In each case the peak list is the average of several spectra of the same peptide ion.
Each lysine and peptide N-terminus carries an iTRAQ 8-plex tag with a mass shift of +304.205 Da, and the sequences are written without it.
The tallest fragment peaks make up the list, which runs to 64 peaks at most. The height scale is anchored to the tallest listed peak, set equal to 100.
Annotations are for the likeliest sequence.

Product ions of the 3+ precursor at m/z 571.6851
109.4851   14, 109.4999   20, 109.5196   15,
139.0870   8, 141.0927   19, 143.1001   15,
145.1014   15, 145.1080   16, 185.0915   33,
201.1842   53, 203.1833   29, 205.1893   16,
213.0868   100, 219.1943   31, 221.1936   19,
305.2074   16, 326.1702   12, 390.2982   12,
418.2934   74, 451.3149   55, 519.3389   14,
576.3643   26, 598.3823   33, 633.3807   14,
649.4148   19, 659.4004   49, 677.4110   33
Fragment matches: b1 at 418.29, y1 at 451.31, b4-H2O at 659.40, b4 at 677.41, y2 at 598.38, b3 at 576.36, a4 at 649.41, tag ion at 305.21, b2 at 519.34, a1 at 390.30, int IPD at 326.17
Leading candidate: LTGTIPDIFK (almost certain, 99%)
Intensity explained: 45% | Stretches of unproven order: I5-I8

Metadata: Organism(s): Arabidopsis thaliana. Fragmentation was carried out by HCD.